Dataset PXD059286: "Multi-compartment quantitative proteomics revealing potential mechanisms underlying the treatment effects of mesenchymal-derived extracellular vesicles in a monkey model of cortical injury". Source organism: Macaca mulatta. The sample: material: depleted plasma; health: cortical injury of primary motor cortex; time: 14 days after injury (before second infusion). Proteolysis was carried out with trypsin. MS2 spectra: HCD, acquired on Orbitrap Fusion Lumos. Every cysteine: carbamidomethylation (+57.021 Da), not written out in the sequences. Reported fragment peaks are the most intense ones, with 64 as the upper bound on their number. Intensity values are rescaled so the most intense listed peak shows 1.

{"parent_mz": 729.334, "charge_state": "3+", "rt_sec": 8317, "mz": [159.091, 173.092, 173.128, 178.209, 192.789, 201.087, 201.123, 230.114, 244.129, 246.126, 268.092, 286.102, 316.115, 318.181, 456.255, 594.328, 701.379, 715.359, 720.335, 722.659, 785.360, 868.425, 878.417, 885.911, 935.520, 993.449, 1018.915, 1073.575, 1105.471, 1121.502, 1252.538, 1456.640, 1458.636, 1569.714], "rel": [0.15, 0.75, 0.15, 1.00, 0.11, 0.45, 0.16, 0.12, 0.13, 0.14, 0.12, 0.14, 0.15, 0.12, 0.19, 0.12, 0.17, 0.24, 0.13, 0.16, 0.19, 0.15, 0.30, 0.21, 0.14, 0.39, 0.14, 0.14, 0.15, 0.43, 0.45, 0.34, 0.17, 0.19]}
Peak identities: y4 at 456.255, y6 at 715.359, y7 at 878.417, y8 at 993.449, y9 at 1121.502, y10 at 1252.538, y12 at 1456.640, y13 at 1569.714, y13(2+) at 785.360, b2 at 201.087, b3 at 316.115, a2 at 173.092, int(SL-CO) at 173.128, int(SL) at 201.123, int(LGF) at 318.181
Plausible peptides:
  AEDTSLLGFMQDYMQHATK (secure, 99%)
Elemental formula: C94H144N24O32S2
Share of listed intensity explained: 56%
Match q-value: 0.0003
Peptide ends: one end was not made by the enzyme
Stretches of unproven order: A1-E2, T4-L6, G8-F9, M14-Q15, H16-K19